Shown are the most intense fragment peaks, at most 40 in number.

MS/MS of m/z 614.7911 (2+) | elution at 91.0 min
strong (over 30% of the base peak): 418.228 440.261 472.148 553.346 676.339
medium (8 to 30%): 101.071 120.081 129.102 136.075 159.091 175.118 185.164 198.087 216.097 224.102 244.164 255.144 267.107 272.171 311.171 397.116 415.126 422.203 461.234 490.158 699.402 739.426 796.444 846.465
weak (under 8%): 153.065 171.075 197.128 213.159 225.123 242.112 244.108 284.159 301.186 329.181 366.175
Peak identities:
175.118 y1 +R
272.171 y2 +P
440.261 y4 +PA
553.346 y5 +I
739.426 y6 +W
796.444 y7 +G
490.158 b5
255.144 y2-NH3
415.126 b4-H2O
472.148 b5-H2O
244.108 GW internal
159.091 Imm-W
Top candidate: C[+39.9949]TSTGWIPAPR
Posterior probability: 70%
Other possibilities: other (30%)
Precursor neutral mass: 1227.568 Da

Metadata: The study covers Mycobacterium tuberculosis and Homo sapiens. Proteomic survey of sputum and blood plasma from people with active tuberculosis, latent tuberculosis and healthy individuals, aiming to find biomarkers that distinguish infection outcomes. Sample details: extract: FASP tryptic digest. The protein sample was treated with trypsin for digestion. Run on Q Exactive, fragmented with HCD.